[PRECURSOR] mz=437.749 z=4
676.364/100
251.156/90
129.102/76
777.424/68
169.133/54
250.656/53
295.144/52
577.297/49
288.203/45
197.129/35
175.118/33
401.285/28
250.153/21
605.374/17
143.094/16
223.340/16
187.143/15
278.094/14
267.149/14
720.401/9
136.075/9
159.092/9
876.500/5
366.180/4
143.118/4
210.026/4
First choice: KTEAFVPVVGDGFLLR, confident
Matched intensity: 52%
Bond coverage: 8 of 15
Protein: Ecotin (eco, Q88IC7)
Residues whose order the peaks leave open: K1-F5, P7-V9, G12-F13
Explained peaks:
676.364/100 b6
251.156/90 unknown
129.102/76 unknown
777.424/68 y7
169.133/54 int. VP-CO
250.656/53 unknown
295.144/52 unknown
577.297/49 b5
288.203/45 y2
197.129/35 int. VP
175.118/33 y1
401.285/28 y3
250.153/21 unknown
605.374/17 y5
143.094/16 unknown
223.340/16 unknown
187.143/15 unknown
278.094/14 unknown
267.149/14 unknown
720.401/9 y6
136.075/9 unknown
159.092/9 unknown
876.500/5 unknown
366.180/4 unknown
143.118/4 unknown
210.026/4 unknown

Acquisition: The biological material was derived from Pseudomonas putida KT2440. Recorded for this sample: strain: PaW85 (KT2440 isogenic); material: whole cells; genotype: truA deletion; medium: M9 glucose + casamino acids; time: mid-log phase. The sample was digested using trypsin. Instrument: LTQ Orbitrap XL.